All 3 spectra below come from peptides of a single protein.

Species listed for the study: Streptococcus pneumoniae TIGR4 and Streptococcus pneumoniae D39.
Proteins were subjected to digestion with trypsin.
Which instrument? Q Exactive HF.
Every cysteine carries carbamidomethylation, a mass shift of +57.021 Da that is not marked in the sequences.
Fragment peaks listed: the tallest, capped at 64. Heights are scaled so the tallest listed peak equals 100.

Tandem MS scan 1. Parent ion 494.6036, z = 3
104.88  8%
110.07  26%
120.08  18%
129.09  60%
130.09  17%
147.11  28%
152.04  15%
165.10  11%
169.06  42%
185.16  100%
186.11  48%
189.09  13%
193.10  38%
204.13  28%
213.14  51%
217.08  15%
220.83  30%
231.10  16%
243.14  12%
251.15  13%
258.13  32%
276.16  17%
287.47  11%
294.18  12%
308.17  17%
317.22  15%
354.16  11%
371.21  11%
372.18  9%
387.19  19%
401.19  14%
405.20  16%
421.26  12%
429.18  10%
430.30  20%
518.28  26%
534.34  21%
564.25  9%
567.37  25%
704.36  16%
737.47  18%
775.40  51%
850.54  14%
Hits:
#1 GQTDTEIAVHLIGK: 99%
Ion assignments:
104.88  8% ?
110.07  26% imm H
120.08  18% ?
129.09  60% ?
130.09  17% y(1)-NH3
147.11  28% y(1)
152.04  15% ?
165.10  11% ?
169.06  42% b(2)-NH3
185.16  100% ?
186.11  48% ?
189.09  13% ?
193.10  38% ?
204.13  28% y(2)
213.14  51% ?
217.08  15% ?
220.83  30% ?
231.10  16% ?
243.14  12% ?
251.15  13% ?
258.13  32% ?
276.16  17% ?
287.47  11% ?
294.18  12% ?
308.17  17% AVH internal
317.22  15% y(3)
354.16  11% ?
371.21  11% ?
372.18  9% ?
387.19  19% ?
401.19  14% ?
405.20  16% ?
421.26  12% IAVH internal
429.18  10% ?
430.30  20% y(4)
518.28  26% ?
534.34  21% ?
564.25  9% ?
567.37  25% y(5)
704.36  16% ?
737.47  18% y(7)
775.40  51% ?
850.54  14% y(8)
Probably mixed in: IVAWLEEK/2 at m/z 494.28, with y(2) 276.16, y(3) 405.20, y(4) 518.28, y(5) 704.36, y(6) 775.40

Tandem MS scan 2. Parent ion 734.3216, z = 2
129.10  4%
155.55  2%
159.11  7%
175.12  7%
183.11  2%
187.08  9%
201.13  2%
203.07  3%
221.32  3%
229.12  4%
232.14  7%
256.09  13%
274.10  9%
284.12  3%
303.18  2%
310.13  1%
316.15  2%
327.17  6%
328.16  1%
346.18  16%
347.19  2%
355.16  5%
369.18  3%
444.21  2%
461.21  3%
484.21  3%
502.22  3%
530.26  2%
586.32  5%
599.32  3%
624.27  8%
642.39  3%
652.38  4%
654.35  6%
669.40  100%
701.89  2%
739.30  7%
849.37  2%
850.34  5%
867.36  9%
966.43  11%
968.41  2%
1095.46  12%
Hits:
#1 ADSVEVQDYDGNR: 99%
Ion assignments:
129.10  4% ?
155.55  2% ?
159.11  7% ?
175.12  7% y(1)
183.11  2% ?
187.08  9% ?
201.13  2% ?
203.07  3% ?
221.32  3% ?
229.12  4% ?
232.14  7% ?
256.09  13% b(3)-H2O
274.10  9% b(3)
284.12  3% ?
303.18  2% ?
310.13  1% ?
316.15  2% SVE internal
327.17  6% ?
328.16  1% ?
346.18  16% y(3)
347.19  2% ?
355.16  5% b(4)-H2O
369.18  3% ?
444.21  2% ?
461.21  3% y(4)
484.21  3% b(5)-H2O
502.22  3% b(5)
530.26  2% ?
586.32  5% ?
599.32  3% ?
624.27  8% y(5)
642.39  3% ?
652.38  4% ?
654.35  6% ?
669.40  100% ?
701.89  2% ?
739.30  7% y(6)
849.37  2% ?
850.34  5% y(7)-NH3
867.36  9% y(7)
966.43  11% y(8)
968.41  2% ?
1095.46  12% y(9)

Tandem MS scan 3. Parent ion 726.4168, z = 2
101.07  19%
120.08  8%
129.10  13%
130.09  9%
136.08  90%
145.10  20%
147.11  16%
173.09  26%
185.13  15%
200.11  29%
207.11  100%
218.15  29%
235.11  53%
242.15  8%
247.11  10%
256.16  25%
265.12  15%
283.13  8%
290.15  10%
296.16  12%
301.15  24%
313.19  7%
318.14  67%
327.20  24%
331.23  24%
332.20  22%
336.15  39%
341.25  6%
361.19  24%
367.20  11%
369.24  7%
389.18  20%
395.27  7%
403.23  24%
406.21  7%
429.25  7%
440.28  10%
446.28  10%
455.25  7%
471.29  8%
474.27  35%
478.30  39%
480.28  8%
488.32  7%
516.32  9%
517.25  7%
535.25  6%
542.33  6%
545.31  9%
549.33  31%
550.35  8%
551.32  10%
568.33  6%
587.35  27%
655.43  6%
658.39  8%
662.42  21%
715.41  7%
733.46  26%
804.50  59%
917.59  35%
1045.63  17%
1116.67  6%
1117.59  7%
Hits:
#1 AYTAQIAALAFLAK: 99%
Ion assignments:
101.07  19% imm Q
120.08  8% imm F
129.10  13% y(1)-H2O
130.09  9% y(1)-NH3
136.08  90% imm Y
145.10  20% TA-CO internal
147.11  16% y(1)
173.09  26% TA internal
185.13  15% IA internal
200.11  29% ?
207.11  100% a(2)
218.15  29% y(2)
235.11  53% b(2)
242.15  8% QI internal
247.11  10% YT-H2O internal
256.16  25% IAA internal
265.12  15% YT internal
283.13  8% ?
290.15  10% ?
296.16  12% ?
301.15  24% TAQ internal
313.19  7% AQI internal
318.14  67% b(3)-H2O
327.20  24% ?
331.23  24% y(3)
332.20  22% LAF internal
336.15  39% b(3)
341.25  6% ?
361.19  24% ?
367.20  11% ?
369.24  7% ?
389.18  20% b(4)-H2O
395.27  7% ?
403.23  24% ALAF internal
406.21  7% ?
429.25  7% ?
440.28  10% ?
446.28  10% ?
455.25  7% ?
471.29  8% ?
474.27  35% ?
478.30  39% y(4)
480.28  8% ?
488.32  7% ?
516.32  9% ?
517.25  7% ?
535.25  6% b(5)
542.33  6% ?
545.31  9% ?
549.33  31% y(5)
550.35  8% ?
551.32  10% ?
568.33  6% ?
587.35  27% ?
655.43  6% ?
658.39  8% ?
662.42  21% y(6)
715.41  7% ?
733.46  26% y(7)
804.50  59% y(8)
917.59  35% y(9)
1045.63  17% y(10)
1116.67  6% y(11)
1117.59  7% ?

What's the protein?
Glutamine--fructose-6-phosphate aminotransferase [isomerizing] (glmS, Q97SQ9, Streptococcus pneumoniae).

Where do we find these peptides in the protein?
GQTDTEIAVHLIGK (119-132), ADSVEVQDYDGNR (216-228), AYTAQIAALAFLAK (401-414).

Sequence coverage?
The coverage comes to 41 of 602 residues, or 7%.